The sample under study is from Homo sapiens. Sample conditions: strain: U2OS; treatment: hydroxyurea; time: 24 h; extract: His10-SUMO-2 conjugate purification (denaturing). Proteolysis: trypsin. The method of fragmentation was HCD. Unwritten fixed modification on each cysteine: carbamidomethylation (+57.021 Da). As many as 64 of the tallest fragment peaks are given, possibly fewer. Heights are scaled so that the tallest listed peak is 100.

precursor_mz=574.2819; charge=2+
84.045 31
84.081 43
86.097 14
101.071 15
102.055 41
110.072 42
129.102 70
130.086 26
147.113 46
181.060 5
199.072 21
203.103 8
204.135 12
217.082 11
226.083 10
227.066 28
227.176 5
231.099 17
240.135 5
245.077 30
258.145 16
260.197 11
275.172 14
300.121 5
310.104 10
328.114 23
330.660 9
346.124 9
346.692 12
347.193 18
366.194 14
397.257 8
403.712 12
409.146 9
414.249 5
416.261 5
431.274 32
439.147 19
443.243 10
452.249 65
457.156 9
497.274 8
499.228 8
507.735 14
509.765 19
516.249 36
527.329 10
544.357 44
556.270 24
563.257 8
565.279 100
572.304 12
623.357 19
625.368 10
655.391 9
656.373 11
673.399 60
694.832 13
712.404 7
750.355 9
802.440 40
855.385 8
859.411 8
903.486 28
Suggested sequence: EDTEELRQK
Certainty: 99%
PTMs: none; Molecular formula: C46H78N14O20; Precursor error: -2.1 ppm; Bonds covered: 8 of 8; Source protein: G patch domain-containing protein 8 (GPATCH8, Q9UKJ3); Order not shown by the fragments: none
Assigned peaks: 84.045 imm(E-18) | 84.081 imm(K-17) | 86.097 imm(L/I) | 101.071 imm(Q) | 102.055 a1 | 129.102 y1-18 | 130.086 y1-17 | 147.113 y1 | 203.103 TE-28 internal | 217.082 a2 | 227.066 b2-18 | 231.099 TE internal | 245.077 b2 | 258.145 y2-17 | 275.172 y2 | 328.114 b3-18 | 346.124 b3 | 414.249 y3-17 | 431.274 y3 | 443.243 y7-18(2+) | 452.249 y7(2+) | 457.156 b4-18 | 509.765 y8(2+) | 527.329 y4-17 | 544.357 y4 | 565.279 precursor-18(2+) | 655.391 y5-18 | 656.373 y5-17 | 673.399 y5 | 802.440 y6 | 855.385 b7-18 | 903.486 y7